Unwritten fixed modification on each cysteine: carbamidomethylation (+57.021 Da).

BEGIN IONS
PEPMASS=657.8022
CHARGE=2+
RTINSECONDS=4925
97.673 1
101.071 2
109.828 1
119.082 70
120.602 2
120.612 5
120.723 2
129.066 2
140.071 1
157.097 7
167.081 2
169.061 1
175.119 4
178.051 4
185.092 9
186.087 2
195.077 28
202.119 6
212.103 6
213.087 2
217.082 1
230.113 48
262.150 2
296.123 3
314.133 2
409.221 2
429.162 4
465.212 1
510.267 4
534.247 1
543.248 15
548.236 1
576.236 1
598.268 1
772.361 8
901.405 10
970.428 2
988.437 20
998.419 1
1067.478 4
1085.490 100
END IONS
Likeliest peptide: TQPSEDFTFSR
Confidence: confident, 99%
Modifications: none; Chemical formula: C57H83N15O21; Theoretical neutral mass: 1313.5888 Da; Precursor error: +0.8 ppm; Backbone bonds with an ion: 8 of 10; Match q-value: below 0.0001; Protein: LIM zinc-binding domain-containing protein (LtaPh_1911800, A0A640KE94); Protein positions: 77-87; Measured neutral mass: 1313.590 Da; Order taken from the database: T1-Q2, D6-F7
Peak labels: y9 at 1085.490; b2 at 230.113; y8 at 988.437; y7 at 901.405; internal PS at 185.092; y6 at 772.361; internal PS-CO at 157.097; a2 at 202.119; b2-H2O at 212.103; internal PSED at 429.162; y4 at 510.267; y9-H2O at 1067.478; y1 at 175.119; internal PSE-H2O at 296.123; y3 at 409.221; b2-NH3 at 213.087; immonium Q at 101.071; y2 at 262.150; internal PS-H2O at 167.081; internal PSE at 314.133; y8-H2O at 970.428; y9-H2O^2 at 534.247; internal SE at 217.082; y10-H2O^2 at 598.268

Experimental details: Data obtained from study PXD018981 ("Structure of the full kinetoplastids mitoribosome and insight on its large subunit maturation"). The study's record names Leishmania tarentolae and Trypanosoma cruzi cruzi. Proteins were proteolysed with trypsin. Fragmentation by HCD; spectra measured on Q Exactive.